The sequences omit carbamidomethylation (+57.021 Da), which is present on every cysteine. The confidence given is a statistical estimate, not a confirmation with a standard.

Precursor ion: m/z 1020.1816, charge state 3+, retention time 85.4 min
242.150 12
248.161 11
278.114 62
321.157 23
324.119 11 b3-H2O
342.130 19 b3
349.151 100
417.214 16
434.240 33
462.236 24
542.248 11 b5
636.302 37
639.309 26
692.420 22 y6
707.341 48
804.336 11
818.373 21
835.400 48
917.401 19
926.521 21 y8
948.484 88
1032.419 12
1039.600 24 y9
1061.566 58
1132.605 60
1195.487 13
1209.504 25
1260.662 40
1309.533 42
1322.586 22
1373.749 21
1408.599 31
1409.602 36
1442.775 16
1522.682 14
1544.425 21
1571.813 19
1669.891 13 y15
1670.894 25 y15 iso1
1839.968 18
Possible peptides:
* (-17.03)-QTELSESYVQQIVETDSVISFPIHVAR | 0.60
Measured neutral mass: 3057.523 Da

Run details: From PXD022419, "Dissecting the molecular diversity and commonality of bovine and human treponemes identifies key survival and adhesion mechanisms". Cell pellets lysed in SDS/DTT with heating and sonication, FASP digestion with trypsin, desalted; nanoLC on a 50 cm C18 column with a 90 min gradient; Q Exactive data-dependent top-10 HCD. Sample details: organism: Treponema phagedenis; material: cell pellet. Proteolytic enzyme: trypsin. These spectra were measured on Q Exactive.